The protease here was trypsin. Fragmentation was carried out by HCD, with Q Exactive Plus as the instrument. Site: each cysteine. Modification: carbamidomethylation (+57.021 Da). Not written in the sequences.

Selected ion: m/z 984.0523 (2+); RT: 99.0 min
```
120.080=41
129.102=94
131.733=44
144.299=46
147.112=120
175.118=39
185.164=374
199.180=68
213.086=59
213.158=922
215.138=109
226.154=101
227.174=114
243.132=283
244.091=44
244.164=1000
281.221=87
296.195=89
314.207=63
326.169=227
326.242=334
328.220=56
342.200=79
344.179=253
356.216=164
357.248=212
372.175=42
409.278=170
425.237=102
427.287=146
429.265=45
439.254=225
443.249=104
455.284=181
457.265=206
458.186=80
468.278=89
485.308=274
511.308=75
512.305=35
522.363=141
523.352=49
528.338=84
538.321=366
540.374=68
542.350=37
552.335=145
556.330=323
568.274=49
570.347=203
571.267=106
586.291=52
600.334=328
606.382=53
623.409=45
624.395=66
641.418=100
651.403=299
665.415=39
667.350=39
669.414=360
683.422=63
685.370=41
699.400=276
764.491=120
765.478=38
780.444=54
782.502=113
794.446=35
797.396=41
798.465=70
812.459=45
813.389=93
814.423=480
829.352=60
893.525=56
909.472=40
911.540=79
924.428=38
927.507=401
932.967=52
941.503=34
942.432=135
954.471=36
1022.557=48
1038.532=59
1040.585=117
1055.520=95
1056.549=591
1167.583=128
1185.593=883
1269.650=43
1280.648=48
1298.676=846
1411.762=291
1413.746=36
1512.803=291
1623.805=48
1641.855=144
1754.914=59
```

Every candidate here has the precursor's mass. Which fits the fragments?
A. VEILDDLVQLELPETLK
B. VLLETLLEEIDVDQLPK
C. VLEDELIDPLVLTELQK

B - VLLETLLEEIDVDQLPK. Matching b and y ions: 5 for A, 23 for B and 4 for C.

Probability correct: 99%
Fragment ions:
129.10	y1-H2O
147.11	y1
185.16	a2
199.18	LL-CO internal
213.16	b2
215.14	TL internal
226.15	y2-H2O
227.17	LL internal
243.13	LE internal
244.09	DQ internal
244.16	y2
326.17	LET-H2O internal
326.24	b3
328.22	TLL internal
344.18	LET internal
356.22	LLE internal
357.25	y3
372.18	LEE internal
427.29	a4
455.28	b4
457.27	LLET internal
458.19	DVDQ internal
468.28	y4-NH3
485.31	y4
528.34	a5
538.32	b5-H2O
556.33	b5
600.33	y5
641.42	a6
651.40	b6-H2O
669.41	b6
699.40	y6
764.49	b7-H2O
782.50	b7
797.40	y7-NH3
814.42	y7
893.53	b8-H2O
911.54	b8
927.51	y8
1038.53	y9-H2O
1040.59	b9
1056.55	y9
1167.58	y10-H2O
1185.59	y10
1298.68	y11
1411.76	y12
1512.80	y13
1641.86	y14
1754.91	y15